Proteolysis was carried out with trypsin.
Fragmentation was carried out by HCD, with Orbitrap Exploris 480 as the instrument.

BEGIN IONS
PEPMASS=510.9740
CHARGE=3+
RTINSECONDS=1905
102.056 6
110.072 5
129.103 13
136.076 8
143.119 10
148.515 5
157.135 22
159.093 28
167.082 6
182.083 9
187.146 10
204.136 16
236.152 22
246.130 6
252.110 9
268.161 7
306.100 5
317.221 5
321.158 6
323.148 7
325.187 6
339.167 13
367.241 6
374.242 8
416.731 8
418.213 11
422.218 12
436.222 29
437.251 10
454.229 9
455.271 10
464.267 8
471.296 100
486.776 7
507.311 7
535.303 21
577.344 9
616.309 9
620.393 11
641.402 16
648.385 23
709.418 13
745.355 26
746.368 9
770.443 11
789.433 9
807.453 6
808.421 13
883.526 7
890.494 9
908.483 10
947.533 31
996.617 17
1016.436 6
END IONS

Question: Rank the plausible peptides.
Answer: {"LAGGHVLLEGIPGLGK": "99%"}

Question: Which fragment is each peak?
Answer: y2 204.136; y3 317.221; y4 374.242; y5 471.296; y5++ 236.152; y7 641.402; y8 770.443; y9 883.526; y10 996.617; y15++ 709.418; b6 535.303; b7 648.385; b10 947.533; y1-H2O 129.103; a2 157.135; a6 507.311; a7 620.393; GGH internal 252.110; AGGH internal 323.148; GIPG internal 325.187; imm. E 102.056; imm. H 110.072

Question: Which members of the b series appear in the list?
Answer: b6, b7 and b10.

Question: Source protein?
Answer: MoxR-like ATPase (SAMN02745219_00196, A0A1M6ALU6, Desulfofundulus thermosubterraneus), residues 65 to 80.

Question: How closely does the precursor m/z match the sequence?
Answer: m/z (calc) = 510.9716; error = +4.7 ppm.

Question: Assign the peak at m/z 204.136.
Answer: That's y2 at m/z 204.136, in other words the last 2 residues (GK), charge 1+.